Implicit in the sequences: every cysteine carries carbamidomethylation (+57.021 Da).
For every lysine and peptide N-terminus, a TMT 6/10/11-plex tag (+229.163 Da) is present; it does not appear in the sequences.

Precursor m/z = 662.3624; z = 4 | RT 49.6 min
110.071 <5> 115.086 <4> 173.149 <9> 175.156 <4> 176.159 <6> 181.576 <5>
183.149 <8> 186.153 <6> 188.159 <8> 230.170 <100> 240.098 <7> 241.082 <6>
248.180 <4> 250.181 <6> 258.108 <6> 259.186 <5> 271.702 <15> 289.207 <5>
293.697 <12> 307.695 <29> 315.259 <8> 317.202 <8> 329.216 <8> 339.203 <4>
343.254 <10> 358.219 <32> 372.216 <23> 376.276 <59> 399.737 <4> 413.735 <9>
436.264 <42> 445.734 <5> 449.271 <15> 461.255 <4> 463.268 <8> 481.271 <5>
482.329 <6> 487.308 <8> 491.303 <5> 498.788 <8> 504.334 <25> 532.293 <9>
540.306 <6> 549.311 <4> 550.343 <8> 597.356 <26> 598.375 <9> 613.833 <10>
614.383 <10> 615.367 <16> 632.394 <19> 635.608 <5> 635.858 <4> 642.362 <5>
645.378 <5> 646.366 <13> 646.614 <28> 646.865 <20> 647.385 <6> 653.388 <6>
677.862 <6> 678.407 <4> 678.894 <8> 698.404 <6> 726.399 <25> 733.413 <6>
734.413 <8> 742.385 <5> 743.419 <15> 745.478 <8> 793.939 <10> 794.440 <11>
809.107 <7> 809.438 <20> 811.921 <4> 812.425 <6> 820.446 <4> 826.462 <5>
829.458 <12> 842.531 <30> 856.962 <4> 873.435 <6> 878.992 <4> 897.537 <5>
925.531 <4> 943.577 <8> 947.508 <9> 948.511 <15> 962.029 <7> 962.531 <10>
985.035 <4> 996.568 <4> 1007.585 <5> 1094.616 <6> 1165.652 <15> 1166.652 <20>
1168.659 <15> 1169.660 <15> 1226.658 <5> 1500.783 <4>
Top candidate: IRDEM(ox)VATEQERTPLQQK (confidence 99%)
Modified residues: oxidation on M5
Chemical formula: C106[13C]8H194N30[15N]2O37S
Calculated monoisotopic mass: 2645.4212 Da
Precursor mass error: -0.3 ppm
Cleavages seen: 15 of 17
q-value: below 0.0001
Protein match: Sarcoplasmic/endoplasmic reticulum calcium ATPase 2 (Atp2a2, O55143)
Matched peaks:
  230.170 whole tag
  250.181 b2²⁺
  307.695 b3²⁺
  315.259 a1
  339.203 internal PLQ
  343.254 b1
  372.216 b4²⁺
  376.276 y1
  445.734 b5²⁺
  482.329 b2-NH3
  487.308 y2-NH3
  504.334 y2
  550.343 y7²⁺
  597.356 b3-NH3
  614.383 b3
  615.367 y3-NH3
  632.394 y3
  646.366 precursor-CH4SO⁴⁺
  646.614 precursor-CH4SO⁴⁺ 13C
  646.865 precursor-CH4SO⁴⁺ 13C2
  678.894 y9²⁺
  726.399 b4-NH3
  734.413 y10-H2O²⁺
  743.419 b4
  745.478 y4
  793.939 y11²⁺
  794.440 y11²⁺ 13C
  820.446 y12-H2O²⁺
  826.462 b5-CH4SO
  829.458 y12²⁺
  842.531 y5
  873.435 b5-NH3
  878.992 y13²⁺
  925.531 b6-CH4SO
  943.577 y6
  996.568 b7-CH4SO
  1226.658 b9-CH4SO

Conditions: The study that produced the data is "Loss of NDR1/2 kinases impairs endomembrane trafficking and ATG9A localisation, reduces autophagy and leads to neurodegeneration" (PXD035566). Biological source: Mus musculus. Recorded for this sample: strain: C57BL/6J background; material: hippocampus; time: postnatal day 20; extract: total proteome (phospho-enrichment flow-through), high-pH reversed-phase fraction; tmt mix: 5 control and 5 Ndr1/2 double knockout hippocampi; fraction: high-pH fraction 4. Protein cleavage by trypsin. Recorded with HCD fragmentation (instrument: Orbitrap Eclipse).